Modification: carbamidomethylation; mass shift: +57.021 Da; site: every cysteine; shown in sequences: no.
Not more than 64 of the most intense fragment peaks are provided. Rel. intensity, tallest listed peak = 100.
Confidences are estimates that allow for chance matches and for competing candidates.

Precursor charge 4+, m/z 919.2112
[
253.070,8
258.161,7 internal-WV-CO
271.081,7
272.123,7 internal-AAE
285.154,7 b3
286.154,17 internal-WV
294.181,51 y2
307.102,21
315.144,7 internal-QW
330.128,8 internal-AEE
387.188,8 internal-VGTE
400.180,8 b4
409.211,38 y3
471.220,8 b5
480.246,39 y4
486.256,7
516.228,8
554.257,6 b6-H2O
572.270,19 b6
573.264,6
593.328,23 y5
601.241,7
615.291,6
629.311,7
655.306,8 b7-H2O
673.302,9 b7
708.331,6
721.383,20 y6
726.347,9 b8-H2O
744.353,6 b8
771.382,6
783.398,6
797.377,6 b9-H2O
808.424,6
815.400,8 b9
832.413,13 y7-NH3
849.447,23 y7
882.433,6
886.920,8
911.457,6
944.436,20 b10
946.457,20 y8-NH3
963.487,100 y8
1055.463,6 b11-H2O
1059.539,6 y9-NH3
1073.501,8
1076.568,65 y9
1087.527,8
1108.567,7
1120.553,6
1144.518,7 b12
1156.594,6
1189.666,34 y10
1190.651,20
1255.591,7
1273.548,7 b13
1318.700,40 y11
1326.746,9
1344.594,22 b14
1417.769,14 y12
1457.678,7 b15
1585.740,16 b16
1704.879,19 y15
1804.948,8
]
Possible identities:
- GLNDATTAAEEAEALQWVVGTEVEIINQQLADFK - 99%
Modified residues: none
Backbone bonds with an ion: 25 of 33
Taxon: Homo sapiens
Neutral mass: 3672.816 Da

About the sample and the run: The origin of the sample is Homo sapiens. The sample: material: high-grade serous ovarian tumour tissue; clinical group: high-grade serous ovarian cancer. Protease used: trypsin. The experiment used HCD for fragmentation.